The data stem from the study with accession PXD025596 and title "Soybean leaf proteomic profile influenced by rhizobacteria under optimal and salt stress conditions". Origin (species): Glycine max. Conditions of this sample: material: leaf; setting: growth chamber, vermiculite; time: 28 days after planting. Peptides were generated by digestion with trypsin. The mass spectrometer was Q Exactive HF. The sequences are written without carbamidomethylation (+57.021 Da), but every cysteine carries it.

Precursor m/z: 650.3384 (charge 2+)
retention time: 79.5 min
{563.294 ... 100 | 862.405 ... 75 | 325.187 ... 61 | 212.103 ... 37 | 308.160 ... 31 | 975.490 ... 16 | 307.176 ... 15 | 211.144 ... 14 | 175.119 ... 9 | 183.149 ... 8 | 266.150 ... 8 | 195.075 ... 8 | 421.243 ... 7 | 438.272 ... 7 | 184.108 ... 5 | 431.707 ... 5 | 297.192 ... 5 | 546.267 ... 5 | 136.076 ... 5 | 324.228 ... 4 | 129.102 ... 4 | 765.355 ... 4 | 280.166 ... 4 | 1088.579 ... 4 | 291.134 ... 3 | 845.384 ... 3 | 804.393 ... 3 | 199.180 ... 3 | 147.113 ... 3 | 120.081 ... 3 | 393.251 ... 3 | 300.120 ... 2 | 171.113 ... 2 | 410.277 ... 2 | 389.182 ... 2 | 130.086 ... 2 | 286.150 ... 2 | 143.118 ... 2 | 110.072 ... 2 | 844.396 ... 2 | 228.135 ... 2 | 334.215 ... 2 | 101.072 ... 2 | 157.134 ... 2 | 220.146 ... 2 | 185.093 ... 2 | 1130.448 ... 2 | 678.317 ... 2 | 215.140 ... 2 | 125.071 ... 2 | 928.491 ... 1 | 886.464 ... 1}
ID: NPILPSDPYQR
Confidence: moderate
Other contenders: NPLLPSDPYQR - very low
Peak labels, assuming the first: 563.294 -> y4; 862.405 -> y7; 325.187 -> b3; 212.103 -> b2; 308.160 -> b3-NH3; 975.490 -> y8; 307.176 -> b3-H2O; 211.144 -> internal-PI; 175.119 -> y1; 183.149 -> internal-PI-CO; 195.075 -> b2-NH3; 421.243 -> b4-NH3; 438.272 -> b4; 184.108 -> a2; 431.707 -> y7++; 297.192 -> a3; 546.267 -> y4-NH3; 136.076 -> imm Y; 324.228 -> internal-PIL; 765.355 -> y6; 1088.579 -> y9; 845.384 -> y7-NH3; 300.120 -> internal-PSD; 410.277 -> a4; 389.182 -> internal-PYQ; 286.150 -> y2-NH3; 844.396 -> y7-H2O; 101.072 -> imm Q; 185.093 -> internal-PS; 678.317 -> y5